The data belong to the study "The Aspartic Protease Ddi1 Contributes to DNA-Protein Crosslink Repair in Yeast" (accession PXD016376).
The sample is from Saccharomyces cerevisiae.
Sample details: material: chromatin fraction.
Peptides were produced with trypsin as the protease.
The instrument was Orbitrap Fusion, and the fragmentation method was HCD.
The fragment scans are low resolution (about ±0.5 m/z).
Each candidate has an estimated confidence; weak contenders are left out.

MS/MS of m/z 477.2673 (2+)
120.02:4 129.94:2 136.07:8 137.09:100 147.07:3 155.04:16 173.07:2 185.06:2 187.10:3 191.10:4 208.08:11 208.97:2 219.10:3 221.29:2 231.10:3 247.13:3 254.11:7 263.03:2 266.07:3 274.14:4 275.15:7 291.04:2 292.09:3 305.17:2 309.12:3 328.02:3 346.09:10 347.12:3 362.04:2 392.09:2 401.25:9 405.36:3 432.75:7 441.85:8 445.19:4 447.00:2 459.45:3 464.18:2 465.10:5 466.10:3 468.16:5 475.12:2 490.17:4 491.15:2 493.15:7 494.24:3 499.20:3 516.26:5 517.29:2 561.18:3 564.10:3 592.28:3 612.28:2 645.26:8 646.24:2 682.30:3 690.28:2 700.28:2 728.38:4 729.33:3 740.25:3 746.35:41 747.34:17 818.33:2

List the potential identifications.
AK(+8)TEDFVK(+8)
Confidence in the match: 99%
Other candidates: none found

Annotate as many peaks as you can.
y1-H2O 137.09, y6 746.35, y6 M+1 747.34, y1 155.04, b2 208.08, y3 401.25, y7(2+) 441.85, y5 645.26, y2 254.11, y4 516.26, b2-NH3 191.10, y6-H2O 728.38, F immonium 120.02, b3-NH3 292.09, y4-NH3 499.20, b6-H2O 682.30, b3 309.12, y5 M+1 646.24, b3-H2O 291.04, b6 700.28, y4 M+1 517.29

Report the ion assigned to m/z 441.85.
The peak at m/z 441.85 belongs to y7(2+), i.e. the last 7 residues (KTEDFVK), charge 2+.

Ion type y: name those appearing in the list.
y1, y2, y3, y4, y5, y6 and y7.

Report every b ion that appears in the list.
b2, b3 and b6.

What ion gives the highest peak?
The peak at m/z 137.09 comes from y1-H2O, that is, the last residue (K), charge 1+ after loss of water.